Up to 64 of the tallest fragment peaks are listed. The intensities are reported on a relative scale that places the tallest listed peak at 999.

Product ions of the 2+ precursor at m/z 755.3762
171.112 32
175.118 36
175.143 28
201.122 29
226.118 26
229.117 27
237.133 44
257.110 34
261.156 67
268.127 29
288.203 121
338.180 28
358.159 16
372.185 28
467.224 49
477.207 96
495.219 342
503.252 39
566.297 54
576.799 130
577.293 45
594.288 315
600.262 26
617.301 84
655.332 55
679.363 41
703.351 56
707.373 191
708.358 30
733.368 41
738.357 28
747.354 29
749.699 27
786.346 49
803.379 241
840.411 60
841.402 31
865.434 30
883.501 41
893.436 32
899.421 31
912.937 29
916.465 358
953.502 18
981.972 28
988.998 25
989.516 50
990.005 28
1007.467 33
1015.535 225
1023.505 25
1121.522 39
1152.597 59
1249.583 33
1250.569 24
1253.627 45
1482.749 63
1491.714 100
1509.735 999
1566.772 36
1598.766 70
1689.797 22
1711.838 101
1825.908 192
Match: (fo)-DITHVIWNNQNK (prob. 85%)
Modifications: formylation on the N-terminus | Intensity explained: 69% | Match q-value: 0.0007 | Taxon: Sordaria macrospora | Precursor neutral mass: 1508.738 Da | Order not fixed by the main ion series: D1-I2, N11-K12
Fragment matches:
171.112 32 ?
175.118 36 ?
175.143 28 ?
201.122 29 ?
226.118 26 ?
229.117 27 a(2)
237.133 44 internal HV
257.110 34 b(2)
261.156 67 y(2)
268.127 29 ?
288.203 121 ?
338.180 28 internal THV
358.159 16 b(3)
372.185 28 y(3)-NH3
467.224 49 a(4)
477.207 96 b(4)-H2O
495.219 342 b(4)
503.252 39 y(4)
566.297 54 a(5)
576.799 130 y(9) 2+
577.293 45 ?
594.288 315 b(5)
600.262 26 y(5)-NH3
617.301 84 y(5)
655.332 55 ?
679.363 41 ?
703.351 56 ?
707.373 191 b(6)
708.358 30 ?
733.368 41 ?
738.357 28 ?
747.354 29 ?
749.699 27 ?
786.346 49 y(6)-NH3
803.379 241 y(6)
840.411 60 ?
841.402 31 ?
865.434 30 ?
883.501 41 ?
893.436 32 b(7)
899.421 31 y(7)-NH3
912.937 29 ?
916.465 358 y(7)
953.502 18 ?
981.972 28 ?
988.998 25 ?
989.516 50 ?
990.005 28 ?
1007.467 33 ?
1015.535 225 y(8)
1023.505 25 ?
1121.522 39 b(9)
1152.597 59 y(9)
1249.583 33 b(10)
1250.569 24 ?
1253.627 45 y(10)
1482.749 63 ?
1491.714 100 ?
1509.735 999 p
1566.772 36 ?
1598.766 70 ?
1689.797 22 ?
1711.838 101 ?
1825.908 192 ?

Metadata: The biological source of the sample is Sordaria macrospora. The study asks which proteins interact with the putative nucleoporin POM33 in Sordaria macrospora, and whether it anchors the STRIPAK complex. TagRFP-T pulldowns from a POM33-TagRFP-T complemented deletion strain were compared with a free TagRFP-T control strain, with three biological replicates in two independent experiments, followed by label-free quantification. Sample details: material: mycelium; medium: biomalt maize medium (BMM), liquid; time: 3 days growth; extract: anti-TagRFP-T pulldown, in-gel tryptic digest. Enzyme: trypsin. Instrument | Q Exactive HF. Note that fragments of known charge are reported as if singly charged.